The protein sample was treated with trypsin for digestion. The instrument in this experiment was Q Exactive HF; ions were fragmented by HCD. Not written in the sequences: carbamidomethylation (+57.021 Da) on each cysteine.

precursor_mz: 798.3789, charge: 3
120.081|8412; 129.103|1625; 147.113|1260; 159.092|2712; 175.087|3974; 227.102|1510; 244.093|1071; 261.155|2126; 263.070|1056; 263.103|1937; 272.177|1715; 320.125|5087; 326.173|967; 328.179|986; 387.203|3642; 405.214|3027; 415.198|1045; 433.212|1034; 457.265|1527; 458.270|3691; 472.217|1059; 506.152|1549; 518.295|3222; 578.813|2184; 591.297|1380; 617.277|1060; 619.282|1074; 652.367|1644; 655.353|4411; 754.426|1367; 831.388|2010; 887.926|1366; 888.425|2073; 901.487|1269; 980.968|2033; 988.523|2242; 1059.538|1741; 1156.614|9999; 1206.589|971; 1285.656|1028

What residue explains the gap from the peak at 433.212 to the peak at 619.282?
It works out to 186.070, which fits tryptophan (W) (residue mass 186.079).

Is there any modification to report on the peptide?
Yes, the following: oxidation on M8.

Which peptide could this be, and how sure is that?
#1 FDGLWIDM(+15.99)NEPASFVHGTVGGK: 99%

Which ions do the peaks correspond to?
immonium F 120.081, y(1)-H2O 129.103, y(1) 147.113, immonium W 159.092, internal EP 227.102, internal NE 244.093, y(3) 261.155, internal DM(+15.99) 263.070, b(2) 263.103, b(3) 320.125, y(7)++ 328.179, a(4) 405.214, b(4)-H2O 415.198, b(4) 433.212, internal DGLW 472.217, y(6) 518.295, y(12)++ 578.813, a(5) 591.297, b(5) 619.282, y(7) 655.353, y(8) 754.426, y(16)++ 831.388, y(17)++ 887.926, y(17)++ M+1 888.425, y(9) 901.487, y(18)++ 980.968, y(10) 988.523, y(12) 1156.614, y(13) 1285.656